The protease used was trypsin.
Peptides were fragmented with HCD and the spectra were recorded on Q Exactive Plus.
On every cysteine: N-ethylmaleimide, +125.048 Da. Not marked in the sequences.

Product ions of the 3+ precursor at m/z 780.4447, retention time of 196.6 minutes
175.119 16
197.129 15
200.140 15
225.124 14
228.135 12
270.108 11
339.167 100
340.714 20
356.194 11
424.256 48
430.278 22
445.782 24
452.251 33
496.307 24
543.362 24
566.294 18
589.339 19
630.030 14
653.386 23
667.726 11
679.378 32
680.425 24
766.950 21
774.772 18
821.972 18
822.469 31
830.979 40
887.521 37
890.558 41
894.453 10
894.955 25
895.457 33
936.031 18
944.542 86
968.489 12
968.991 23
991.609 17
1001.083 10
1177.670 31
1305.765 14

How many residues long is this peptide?
The peptide is 21 residues long.

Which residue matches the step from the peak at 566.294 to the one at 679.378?
That is a gap of 113.084, so it matches leucine or isoleucine (L/I) (residue mass 113.084).

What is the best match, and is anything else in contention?
[-17.0265]-QLNINIQNIKGETPLHIAIAR
Confidence: high

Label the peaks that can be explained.
y1 = 175.119; y4 = 430.278; y5 = 543.362; y6 = 680.425; y6++ = 340.714; y8 = 890.558; y8++ = 445.782; y9 = 991.609; y9++ = 496.307; y11 = 1177.670; y11++ = 589.339; y12 = 1305.765; y12++ = 653.386; y14++ = 766.950; y15++ = 830.979; y16++ = 887.521; y17++ = 944.542; y18++ = 1001.083; y18+++ = 667.726; b2 = 225.124; b3 = 339.167; b4 = 452.251; b5 = 566.294; b6 = 679.378; y15-H2O++ = 821.972; y15-NH3++ = 822.469; y17-NH3++ = 936.031; a2 = 197.129; a4 = 424.256; prec-NH3+++ = 774.772; internal-LN-CO = 200.140; internal-LN = 228.135; internal-NIQ = 356.194